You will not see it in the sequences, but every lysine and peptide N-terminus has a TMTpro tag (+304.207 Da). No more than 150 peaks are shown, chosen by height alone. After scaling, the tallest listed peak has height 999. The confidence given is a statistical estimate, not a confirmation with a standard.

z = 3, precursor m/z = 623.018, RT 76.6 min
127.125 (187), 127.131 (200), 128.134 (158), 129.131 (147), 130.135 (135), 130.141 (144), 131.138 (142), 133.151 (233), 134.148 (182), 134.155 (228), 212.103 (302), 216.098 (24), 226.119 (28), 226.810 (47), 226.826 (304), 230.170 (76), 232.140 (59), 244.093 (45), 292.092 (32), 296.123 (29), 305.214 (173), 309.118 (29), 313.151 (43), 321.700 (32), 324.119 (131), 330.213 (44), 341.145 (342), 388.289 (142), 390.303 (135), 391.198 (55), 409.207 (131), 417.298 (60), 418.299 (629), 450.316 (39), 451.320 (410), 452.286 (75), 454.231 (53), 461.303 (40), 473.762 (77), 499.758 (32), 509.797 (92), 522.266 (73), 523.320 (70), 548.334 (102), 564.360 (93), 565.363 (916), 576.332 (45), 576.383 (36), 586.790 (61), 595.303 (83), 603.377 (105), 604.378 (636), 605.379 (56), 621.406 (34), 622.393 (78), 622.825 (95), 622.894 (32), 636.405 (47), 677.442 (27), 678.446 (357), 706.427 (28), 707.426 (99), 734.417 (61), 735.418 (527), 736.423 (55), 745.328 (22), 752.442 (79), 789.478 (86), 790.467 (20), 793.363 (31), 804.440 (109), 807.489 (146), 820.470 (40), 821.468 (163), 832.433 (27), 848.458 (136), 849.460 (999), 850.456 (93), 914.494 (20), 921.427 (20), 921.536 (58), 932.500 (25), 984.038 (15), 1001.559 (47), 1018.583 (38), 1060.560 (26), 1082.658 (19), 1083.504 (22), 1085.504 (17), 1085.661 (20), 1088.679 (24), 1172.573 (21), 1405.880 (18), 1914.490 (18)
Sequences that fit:
1. IWMNPNELNK - 99%
Modified residues: only the fixed ones; Elemental formula: C72[13C]14H137N17[15N]4O22S; Cleavages seen: 9 of 9; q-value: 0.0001; Observed mass: 1866.032 Da; Order not shown by the fragments: none
Fragment ions:
849.460 b4
565.363 y2
604.378 b2
418.299 b1
735.418 b3
451.320 y1
678.446 y3
341.145 int(PNE)
212.103 int(NP)
133.151 tag reporter
134.155 tag reporter
127.131 tag reporter
127.125 tag reporter
134.148 tag reporter
305.214 cleaved tag
821.468 a4
128.134 tag reporter
129.131 tag reporter
807.489 y4
130.141 tag reporter
131.138 tag reporter
130.135 tag reporter
390.303 a1
548.334 y2-NH3
707.426 a3
509.797 y6 2+
789.478 y4-H2O
921.536 y5
605.379 b2 isotope
736.423 b3 isotope
454.231 int(PNEL)
1001.559 y6-NH3
244.093 int(NE)
1018.583 y6
576.383 a2
832.433 b4-NH3
1060.560 b6
216.098 int(NE-CO)
1172.573 b7-NH3
790.467 y4-NH3

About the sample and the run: Protease used: trypsin. What were the spectra measured on? Orbitrap Fusion Lumos.